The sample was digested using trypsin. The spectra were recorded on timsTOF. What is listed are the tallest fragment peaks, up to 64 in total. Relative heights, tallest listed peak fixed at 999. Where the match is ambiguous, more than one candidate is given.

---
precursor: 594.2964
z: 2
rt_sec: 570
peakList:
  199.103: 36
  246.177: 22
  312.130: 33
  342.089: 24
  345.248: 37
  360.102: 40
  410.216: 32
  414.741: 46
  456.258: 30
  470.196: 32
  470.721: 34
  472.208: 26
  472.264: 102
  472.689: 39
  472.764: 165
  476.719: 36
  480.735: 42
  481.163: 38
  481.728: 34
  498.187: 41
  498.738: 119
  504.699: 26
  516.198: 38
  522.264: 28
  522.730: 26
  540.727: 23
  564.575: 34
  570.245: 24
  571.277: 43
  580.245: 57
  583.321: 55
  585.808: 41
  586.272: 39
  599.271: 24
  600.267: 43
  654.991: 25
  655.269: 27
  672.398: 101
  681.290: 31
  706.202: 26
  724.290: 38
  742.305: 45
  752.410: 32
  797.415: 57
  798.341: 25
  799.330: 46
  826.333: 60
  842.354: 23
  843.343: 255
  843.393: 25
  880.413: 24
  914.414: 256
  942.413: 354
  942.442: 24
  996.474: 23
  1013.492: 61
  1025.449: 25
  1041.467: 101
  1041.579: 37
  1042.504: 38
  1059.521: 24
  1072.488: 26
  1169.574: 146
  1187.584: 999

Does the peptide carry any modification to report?
No modifications to list.

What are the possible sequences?
#1 EDDRPETVVK, confident, 99%

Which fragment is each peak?
precursor+ at 1187.584, b8+ at 942.413, a8+ at 914.414, b7+ at 843.343, y8++ at 472.264, b9+ at 1041.467, y6+ at 672.398, b7-NH3+ at 826.333, y7++ at 414.741, b6+ at 742.305, b4-H2O+ at 498.187, b3+ at 360.102, b4+ at 516.198, b6-H2O+ at 724.290, y3+ at 345.248, b3-H2O+ at 342.089, y2+ at 246.177